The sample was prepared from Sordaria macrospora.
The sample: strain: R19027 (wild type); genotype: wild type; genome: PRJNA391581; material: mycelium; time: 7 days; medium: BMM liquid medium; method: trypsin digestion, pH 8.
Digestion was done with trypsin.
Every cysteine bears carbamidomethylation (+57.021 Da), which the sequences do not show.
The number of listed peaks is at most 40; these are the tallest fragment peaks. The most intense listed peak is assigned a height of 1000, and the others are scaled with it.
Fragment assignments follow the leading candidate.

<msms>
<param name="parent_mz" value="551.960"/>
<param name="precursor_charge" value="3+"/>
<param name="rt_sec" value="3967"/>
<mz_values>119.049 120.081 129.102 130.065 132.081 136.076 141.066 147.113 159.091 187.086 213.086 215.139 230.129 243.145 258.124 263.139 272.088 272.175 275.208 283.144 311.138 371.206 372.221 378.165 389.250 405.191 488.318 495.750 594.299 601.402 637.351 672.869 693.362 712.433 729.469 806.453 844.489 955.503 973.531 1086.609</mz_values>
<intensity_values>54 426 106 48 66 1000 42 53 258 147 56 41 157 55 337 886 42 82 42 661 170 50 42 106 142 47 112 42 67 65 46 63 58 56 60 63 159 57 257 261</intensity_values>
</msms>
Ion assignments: [(147.113, "y1 +K"), (275.208, "y2 +K"), (389.250, "y3 +N"), (488.318, "y4 +V"), (601.402, "y5 +L"), (844.489, "y7 +DQ"), (973.531, "y8 +E"), (1086.609, "y9 +L"), (311.138, "b2 +YF"), (129.102, "y1-H2O"), (372.221, "y3-NH3"), (712.433, "y6-NH3"), (283.144, "a2"), (230.129, "internal-AW-CO"), (243.145, "internal-NK"), (258.124, "internal-AW"), (371.206, "internal-AWL"), (405.191, "internal-FAW"), (120.081, "imm. F"), (136.076, "imm. Y"), (159.091, "imm. W")]
Ranking:
1. YFAWLEDQLVNKK (prob. 99%)
Formula: C79H116N18O21 | Monoisotopic mass: 1652.8562 Da | Bond coverage: 9 of 12 | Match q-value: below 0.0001 | Species: Sordaria macrospora | Neutral mass: 1652.858 Da